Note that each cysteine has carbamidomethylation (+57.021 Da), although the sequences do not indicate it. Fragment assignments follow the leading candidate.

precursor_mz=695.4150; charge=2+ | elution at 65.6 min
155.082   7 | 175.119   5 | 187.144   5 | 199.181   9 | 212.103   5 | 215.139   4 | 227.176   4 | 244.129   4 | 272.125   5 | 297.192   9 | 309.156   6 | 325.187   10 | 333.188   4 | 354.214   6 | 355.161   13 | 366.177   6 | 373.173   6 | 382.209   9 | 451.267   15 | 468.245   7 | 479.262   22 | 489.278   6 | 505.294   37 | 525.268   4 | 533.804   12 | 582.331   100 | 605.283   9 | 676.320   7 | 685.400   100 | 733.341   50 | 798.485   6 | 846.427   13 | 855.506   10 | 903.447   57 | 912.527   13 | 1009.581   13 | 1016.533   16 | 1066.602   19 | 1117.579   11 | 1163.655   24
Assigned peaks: 175.119 = y1+, 333.188 = y3+, 489.278 = y5+, 685.400 = y7+, 798.485 = y8+, 855.506 = y9+, 912.527 = y10+, 1009.581 = y11+, 505.294 = y11++, 1066.602 = y12+, 533.804 = y12++, 1163.655 = y13+, 582.331 = y13++, 227.176 = b2+, 199.181 = a2+, 155.082 = int PG, 212.103 = int GPG, 309.156 = int PGPG, 325.187 = int PGGL, 366.177 = int PGPGG, 479.262 = int PGPGGL
Matches: {"IIPGPGGLPVGVTGR": 0.99}
Calculated mass: 1388.8140 Da
Explained intensity: 63%
Backbone bonds with an ion: 10 of 14
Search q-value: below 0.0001
Stretches of unproven order: P9-V10, G11-V12, T13-G14
Probable second peptide in the scan: DGVTLGIGAGQMNR (2+, m/z 694.85): 272.125 = b3+, 373.173 = b4+, 605.283 = y5+, 676.320 = y6+, 733.341 = y7+, 846.427 = y8+, 903.447 = y9+, 1016.533 = y10+, 1117.579 = y11+

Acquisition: Sample source (organism): Moorella thermoacetica ATCC 39073. The peptides come from proteins digested with trypsin. Fragmentation: HCD; instrument: Orbitrap Fusion Lumos.